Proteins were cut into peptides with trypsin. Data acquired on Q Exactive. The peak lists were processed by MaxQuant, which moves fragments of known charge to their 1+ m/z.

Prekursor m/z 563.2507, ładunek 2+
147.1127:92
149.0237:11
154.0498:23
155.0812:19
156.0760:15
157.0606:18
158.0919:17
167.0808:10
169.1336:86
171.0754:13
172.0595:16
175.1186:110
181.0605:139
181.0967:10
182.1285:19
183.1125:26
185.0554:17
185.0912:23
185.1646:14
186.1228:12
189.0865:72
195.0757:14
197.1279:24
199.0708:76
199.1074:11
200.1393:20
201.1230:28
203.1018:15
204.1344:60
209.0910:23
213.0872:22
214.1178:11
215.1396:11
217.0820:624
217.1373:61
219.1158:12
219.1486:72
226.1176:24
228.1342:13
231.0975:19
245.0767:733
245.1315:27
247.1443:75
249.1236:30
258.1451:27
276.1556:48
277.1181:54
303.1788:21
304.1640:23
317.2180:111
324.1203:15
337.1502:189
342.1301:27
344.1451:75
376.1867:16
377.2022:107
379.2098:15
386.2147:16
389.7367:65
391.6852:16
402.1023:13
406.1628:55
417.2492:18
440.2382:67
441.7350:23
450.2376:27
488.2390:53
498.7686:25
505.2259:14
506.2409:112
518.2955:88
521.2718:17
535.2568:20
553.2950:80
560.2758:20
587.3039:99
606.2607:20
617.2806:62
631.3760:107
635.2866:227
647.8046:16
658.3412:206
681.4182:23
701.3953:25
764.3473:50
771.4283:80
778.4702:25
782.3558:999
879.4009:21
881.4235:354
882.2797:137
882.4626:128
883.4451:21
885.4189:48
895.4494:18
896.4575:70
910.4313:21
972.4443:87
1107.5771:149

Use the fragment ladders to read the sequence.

Converting the precursor at m/z 563.2507 (2+) to neutral mass gives 1124.487 Da.

With water plus a proton (19.018) as the starting point, the y ladder from the C-terminus reads:
y1 147.1127: +128.0949 = K
y2 276.1556: +129.0429 = E
y3 377.2022: +101.0466 = T
y4 506.2409: +129.0387 = E
y5 635.2866: +129.0457 = E
y6 782.3558: +147.0692 = F
y7 881.4235: +99.0677 = V
From: last y ion; to: whole peptide (MH+); difference: 244.07 = possibly D + E, or M(+15.99) + P

b series (read from the N-terminus; start 1.007, a proton):
b2 245.0767: +244.0694 = possibly D + E, or M(+15.99) + P
b3 344.1451: +99.0684 = V

Reading, N- to C-terminus: (244.0694 Da)VFEETEK (unresolved stretches are given as masses).

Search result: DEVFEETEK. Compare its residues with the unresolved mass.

- DE: calculated 244.070, observed 244.0694
The peptide's calculated mass is 1124.487 Da.

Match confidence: 0.99
Peak annotations:
147.1127 → y1+
276.1556 → y2+
377.2022 → y3+
506.2409 → y4+
635.2866 → y5+
782.3558 → y6+
391.6852 → y6++
881.4235 → y7+
245.0767 → b2+
344.1451 → b3+
258.1451 → y2-H2O+
488.2390 → y4-H2O+
617.2806 → y5-H2O+
764.3473 → y6-H2O+
217.0820 → a2+
203.1018 → internal-ET-CO
213.0872 → internal-ET-H2O
219.1486 → internal-VF-CO
231.0975 → internal-ET
247.1443 → internal-VF
249.1236 → internal-FE-CO
277.1181 → internal-FE
376.1867 → internal-EVF
406.1628 → internal-FEE
505.2259 → internal-EVFE